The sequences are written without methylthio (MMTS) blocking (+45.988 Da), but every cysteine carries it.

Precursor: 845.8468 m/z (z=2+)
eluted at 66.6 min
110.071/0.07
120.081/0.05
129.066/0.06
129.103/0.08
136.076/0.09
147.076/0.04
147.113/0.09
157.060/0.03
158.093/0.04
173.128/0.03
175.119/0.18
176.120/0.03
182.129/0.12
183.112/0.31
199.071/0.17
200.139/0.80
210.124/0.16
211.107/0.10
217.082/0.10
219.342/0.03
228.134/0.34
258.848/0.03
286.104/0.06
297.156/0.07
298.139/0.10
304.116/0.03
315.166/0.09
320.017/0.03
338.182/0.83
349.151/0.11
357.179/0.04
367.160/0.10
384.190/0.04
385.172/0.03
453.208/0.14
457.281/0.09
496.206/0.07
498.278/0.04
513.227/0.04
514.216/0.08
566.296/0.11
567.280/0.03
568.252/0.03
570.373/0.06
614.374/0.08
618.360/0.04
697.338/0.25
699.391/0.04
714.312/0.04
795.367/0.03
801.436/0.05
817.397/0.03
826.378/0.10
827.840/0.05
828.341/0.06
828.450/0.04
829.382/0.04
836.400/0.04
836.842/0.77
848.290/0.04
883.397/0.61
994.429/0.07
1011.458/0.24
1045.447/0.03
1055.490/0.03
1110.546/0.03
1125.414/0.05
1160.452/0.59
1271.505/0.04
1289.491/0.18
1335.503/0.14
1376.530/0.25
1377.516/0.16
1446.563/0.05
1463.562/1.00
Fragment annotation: 136.076 (Imm-Y), 158.093 (y(1)-NH3), 175.119 (y(1)), 199.071 (int SE-H2O), 200.139 (a(2)), 210.124 (b(2)-H2O), 211.107 (b(2)-NH3), 217.082 (int SE), 228.134 (b(2)), 286.104 (int SSE-H2O), 297.156 (b(3)-H2O), 298.139 (b(3)-NH3), 304.116 (int SSE), 315.166 (b(3)), 338.182 (y(2)), 384.190 (b(4)-H2O), 385.172 (b(4)-NH3), 453.208 (y(3)), 513.227 (b(5)-H2O), 514.216 (b(5)-NH3), 566.296 (y(4)), 697.338 (y(5)), 826.378 (y(6)), 836.842 (prec-H2O++), 848.290 (b(8)-NH3), 883.397 (y(7)), 994.429 (y(8)-NH3), 1011.458 (y(8)), 1125.414 (b(10)), 1160.452 (y(9)), 1289.491 (y(10)), 1335.503 (b(12)-H2O), 1376.530 (y(11)), 1463.562 (y(12))
Ranked matches:
  QVSSECQGEMLDYR (0.99)
Formula: C67H107N19O26S3; Monoisotopic mass: 1689.6797 Da; Error: -0.4 ppm; Intensity explained: 76%; Backbone bonds with an ion: 12 of 13; Protein: Golgi apparatus protein 1 (Glg1, Q62638); Residues: 406-419; Organism: Rattus norvegicus; Stretches of unproven order: Q1-V2

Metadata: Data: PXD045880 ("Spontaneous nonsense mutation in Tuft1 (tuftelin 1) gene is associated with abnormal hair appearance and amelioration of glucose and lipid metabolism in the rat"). The sample analysed here came from Rattus norvegicus. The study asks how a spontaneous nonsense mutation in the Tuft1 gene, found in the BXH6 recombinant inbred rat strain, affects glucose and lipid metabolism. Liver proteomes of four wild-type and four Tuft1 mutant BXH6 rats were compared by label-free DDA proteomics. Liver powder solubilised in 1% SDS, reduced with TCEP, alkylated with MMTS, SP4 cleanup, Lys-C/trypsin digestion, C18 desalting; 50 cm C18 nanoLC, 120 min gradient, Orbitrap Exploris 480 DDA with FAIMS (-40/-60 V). Proteins were subjected to digestion with trypsin. MS/MS on Orbitrap Exploris 480, fragmentation by HCD.